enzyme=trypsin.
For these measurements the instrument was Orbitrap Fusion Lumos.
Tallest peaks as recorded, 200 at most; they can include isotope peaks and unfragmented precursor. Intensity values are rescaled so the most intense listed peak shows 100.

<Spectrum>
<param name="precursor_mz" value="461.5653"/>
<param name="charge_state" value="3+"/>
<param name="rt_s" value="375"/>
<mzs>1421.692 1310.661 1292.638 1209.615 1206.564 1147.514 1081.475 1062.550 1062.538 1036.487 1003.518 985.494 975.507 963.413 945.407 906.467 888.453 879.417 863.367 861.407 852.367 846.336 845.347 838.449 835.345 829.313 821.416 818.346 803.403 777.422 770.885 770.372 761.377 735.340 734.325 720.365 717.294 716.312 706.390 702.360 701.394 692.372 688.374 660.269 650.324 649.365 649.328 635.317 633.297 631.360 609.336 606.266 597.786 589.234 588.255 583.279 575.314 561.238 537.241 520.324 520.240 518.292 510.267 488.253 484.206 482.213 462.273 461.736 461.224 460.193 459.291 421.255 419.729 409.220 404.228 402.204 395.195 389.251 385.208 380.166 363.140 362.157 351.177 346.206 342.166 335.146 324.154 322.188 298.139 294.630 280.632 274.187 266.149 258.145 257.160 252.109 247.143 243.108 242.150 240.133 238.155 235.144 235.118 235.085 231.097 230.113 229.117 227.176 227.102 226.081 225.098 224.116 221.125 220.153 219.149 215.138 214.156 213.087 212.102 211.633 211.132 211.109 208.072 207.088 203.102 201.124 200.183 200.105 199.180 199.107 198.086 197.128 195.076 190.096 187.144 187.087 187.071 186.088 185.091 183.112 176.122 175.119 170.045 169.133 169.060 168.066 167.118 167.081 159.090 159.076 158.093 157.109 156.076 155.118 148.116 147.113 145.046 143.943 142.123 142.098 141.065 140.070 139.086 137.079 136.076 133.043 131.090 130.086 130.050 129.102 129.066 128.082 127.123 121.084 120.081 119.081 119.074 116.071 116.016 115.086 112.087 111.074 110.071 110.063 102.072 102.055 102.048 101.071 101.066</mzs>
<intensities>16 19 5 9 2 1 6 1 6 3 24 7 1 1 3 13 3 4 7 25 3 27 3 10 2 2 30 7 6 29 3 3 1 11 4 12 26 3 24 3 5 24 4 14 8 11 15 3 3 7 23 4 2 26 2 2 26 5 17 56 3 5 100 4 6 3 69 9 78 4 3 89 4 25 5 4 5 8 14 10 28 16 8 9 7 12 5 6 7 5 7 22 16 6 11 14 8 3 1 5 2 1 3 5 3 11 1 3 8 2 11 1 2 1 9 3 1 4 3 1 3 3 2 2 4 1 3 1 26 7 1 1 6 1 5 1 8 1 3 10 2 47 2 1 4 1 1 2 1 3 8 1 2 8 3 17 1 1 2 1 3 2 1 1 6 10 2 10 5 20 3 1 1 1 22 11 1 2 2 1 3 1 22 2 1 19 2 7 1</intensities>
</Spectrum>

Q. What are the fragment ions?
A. y1 175.119, y2 274.187, y3 421.255, y3^2 211.132, y4 520.324, y5 649.365, y6 706.390, y7 777.422, y8 906.467, y9 1003.518, b2 243.108, b3 380.166, b5 606.266, b7 734.325, b8 863.367, y1-H2O 157.109, y1-NH3 158.093, y2-NH3 257.160, y3-NH3 404.228, y5-H2O 631.360, y6-H2O 688.374, y8-H2O 888.453, b2-H2O 225.098, b2-NH3 226.081, b3-H2O 362.157, b3-NH3 363.140, b5-H2O 588.255, b5-NH3 589.234, b5-H2O^2 294.630, b6-NH3 660.269, b7-H2O 716.312, b7-NH3 717.294, b8-H2O 845.347, b8-NH3 846.336, b9-NH3 945.407, a1 101.071, internal AG 129.066, internal GE-CO 159.076, internal GE-H2O 169.060, internal GE 187.071, internal PE-CO 199.107, internal EV-CO 201.124, internal EV-H2O 211.109, internal VF-CO 219.149, internal NH-CO 224.116, internal PE 227.102, internal EV 229.117, internal HP 235.118, internal VF 247.143, internal NH 252.109, internal PEA 298.139, internal PEAGE 484.206, Imm-E 102.055, Imm-H 110.071, Imm-R-NH3 112.087, Imm-F 120.081, Imm-H M+1 111.074, Imm-F M+1 121.084, y1 M+1 176.122, y3^2 M+1 211.633, internal VF-CO M+1 220.153

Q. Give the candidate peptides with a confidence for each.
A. QNHPEAGEVFVR - 0.99